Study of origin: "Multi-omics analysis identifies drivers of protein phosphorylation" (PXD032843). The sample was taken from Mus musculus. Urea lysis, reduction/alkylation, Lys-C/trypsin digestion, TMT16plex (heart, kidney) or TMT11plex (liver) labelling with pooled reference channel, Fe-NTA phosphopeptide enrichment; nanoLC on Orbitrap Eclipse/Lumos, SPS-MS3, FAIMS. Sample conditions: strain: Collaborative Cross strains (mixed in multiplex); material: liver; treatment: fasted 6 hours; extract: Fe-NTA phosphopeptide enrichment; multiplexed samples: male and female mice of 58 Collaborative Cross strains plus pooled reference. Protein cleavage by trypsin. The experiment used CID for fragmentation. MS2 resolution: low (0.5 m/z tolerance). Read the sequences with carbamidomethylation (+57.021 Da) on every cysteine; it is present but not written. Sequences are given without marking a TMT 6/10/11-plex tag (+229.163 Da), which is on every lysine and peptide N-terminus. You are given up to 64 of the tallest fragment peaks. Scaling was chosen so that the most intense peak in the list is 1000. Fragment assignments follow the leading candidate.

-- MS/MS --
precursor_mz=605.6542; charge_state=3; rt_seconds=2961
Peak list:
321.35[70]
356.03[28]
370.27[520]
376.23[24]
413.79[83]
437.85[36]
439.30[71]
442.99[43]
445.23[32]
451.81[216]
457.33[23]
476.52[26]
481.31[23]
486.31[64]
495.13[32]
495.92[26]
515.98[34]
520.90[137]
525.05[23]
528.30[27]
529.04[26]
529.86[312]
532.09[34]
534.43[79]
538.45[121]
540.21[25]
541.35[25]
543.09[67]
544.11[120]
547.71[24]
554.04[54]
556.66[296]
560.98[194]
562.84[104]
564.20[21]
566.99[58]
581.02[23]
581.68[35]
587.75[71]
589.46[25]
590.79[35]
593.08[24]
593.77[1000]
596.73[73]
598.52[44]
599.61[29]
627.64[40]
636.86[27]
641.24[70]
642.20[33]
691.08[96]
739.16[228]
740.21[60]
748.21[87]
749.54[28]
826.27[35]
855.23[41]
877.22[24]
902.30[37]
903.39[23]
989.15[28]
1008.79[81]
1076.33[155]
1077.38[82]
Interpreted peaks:
  370.27 y4++
  529.86 b9-H2O++
  739.16 y4
  451.81 b7++
  1076.33 b9
  538.45 b9++
  544.11 y3-H3PO4
  562.84 y9++
  691.08 b4
  748.21 b5
  413.79 y5++
  1077.38 b9 13C
  641.24 y4-H3PO4
  543.09 y2
  740.21 y4 13C
  902.30 b7
  826.27 y5
  903.39 b7 13C
Proposed sequence: AVYQGPGSSPVKS[Phospho], 0.95
PTMs: phosphorylation on S13
Calculated monoisotopic mass: 1813.9381 Da
Backbone bonds with an ion: 6 of 12
Protein match: Catechol O-methyltransferase (Comt, O88587)
Protein's organism: Mus musculus
Residues the ladder does not order: A1-Q4, P6-G7, P10-V11, K12-S13